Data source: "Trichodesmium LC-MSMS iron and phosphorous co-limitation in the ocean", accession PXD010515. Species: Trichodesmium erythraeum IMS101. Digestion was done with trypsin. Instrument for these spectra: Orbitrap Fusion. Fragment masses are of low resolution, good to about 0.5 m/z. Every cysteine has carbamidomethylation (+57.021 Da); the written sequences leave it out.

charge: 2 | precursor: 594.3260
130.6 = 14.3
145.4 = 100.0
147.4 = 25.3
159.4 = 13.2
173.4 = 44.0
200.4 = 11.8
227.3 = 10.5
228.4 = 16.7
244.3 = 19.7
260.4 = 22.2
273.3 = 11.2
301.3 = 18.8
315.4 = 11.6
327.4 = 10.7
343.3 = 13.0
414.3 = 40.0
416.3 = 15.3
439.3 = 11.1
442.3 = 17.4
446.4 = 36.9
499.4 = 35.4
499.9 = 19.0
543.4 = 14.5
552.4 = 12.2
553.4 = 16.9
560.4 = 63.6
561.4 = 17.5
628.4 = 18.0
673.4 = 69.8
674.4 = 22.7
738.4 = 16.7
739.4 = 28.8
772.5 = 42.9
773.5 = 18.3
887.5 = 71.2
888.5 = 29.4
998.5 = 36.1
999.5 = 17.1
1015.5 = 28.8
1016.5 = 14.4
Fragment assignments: {"147.4": "y1", "260.4": "y2", "446.4": "y3", "560.4": "y4", "673.4": "y5", "772.5": "y6", "887.5": "y7", "1015.5": "y8", "173.4": "b2", "301.3": "b3", "416.3": "b4", "628.4": "b6", "543.4": "y4-NH3", "145.4": "a2", "273.3": "a3", "561.4": "y4 isotope", "674.4": "y5 isotope", "773.5": "y6 isotope", "888.5": "y7 isotope", "1016.5": "y8 isotope"}
Ranking:
1) TAQDVLNWIK 0.99
Modifications: none
Chemical formula: C54H86N14O16
Neutral mass: 1186.637 Da